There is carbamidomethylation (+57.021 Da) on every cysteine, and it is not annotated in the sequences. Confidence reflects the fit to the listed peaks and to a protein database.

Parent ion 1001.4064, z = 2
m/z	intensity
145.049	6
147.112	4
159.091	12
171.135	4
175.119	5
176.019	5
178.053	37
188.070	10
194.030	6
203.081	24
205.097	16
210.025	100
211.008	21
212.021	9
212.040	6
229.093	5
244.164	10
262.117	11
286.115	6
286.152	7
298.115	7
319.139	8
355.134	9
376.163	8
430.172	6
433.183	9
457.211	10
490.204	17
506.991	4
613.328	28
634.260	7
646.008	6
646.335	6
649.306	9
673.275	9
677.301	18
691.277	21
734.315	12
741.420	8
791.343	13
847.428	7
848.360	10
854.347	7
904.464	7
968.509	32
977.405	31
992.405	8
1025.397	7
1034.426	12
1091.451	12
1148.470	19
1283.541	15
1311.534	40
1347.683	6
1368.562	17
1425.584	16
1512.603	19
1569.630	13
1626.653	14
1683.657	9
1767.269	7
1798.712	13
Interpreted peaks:
ion	m/z
y1 +W	205.10
y2 +G	262.12
y3 +G	319.14
y4 +G	376.16
y5 +G	433.18
y6 +G	490.20
y8 +GS	634.26
y9 +G	691.28
y10 +Y	854.35
y13 +GGG	1025.40
b2 +RE	286.15
b5 +GGG	457.21
b7 +GY	677.30
b8 +G	734.32
b9 +G	791.34
b10 +G	848.36
b11 +E	977.41
b12 +G	1034.43
b13 +G	1091.45
b14 +G	1148.47
b15 +Y	1311.53
b16 +G	1368.56
b17 +G	1425.58
b18 +S	1512.60
b19 +G	1569.63
b20 +G	1626.65
b21 +G	1683.66
y9-H2O	673.28
a7	649.31
a15	1283.54
precursor-H2O 2+	992.41
internal GGGG	229.09
imm. W	159.09
Interpretation: REGGGGYGGGEGGGYGGSGGGGGW
Estimated confidence: 0.99
Mods: none
Formula: C82H112N28O32
Share of listed intensity explained: 52%
Backbone bonds with an ion: 19 of 23
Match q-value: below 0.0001
Precursor neutral mass: 2000.798 Da

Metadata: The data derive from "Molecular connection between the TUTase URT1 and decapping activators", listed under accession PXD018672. Species: Arabidopsis thaliana. Digestion of the proteins employed trypsin.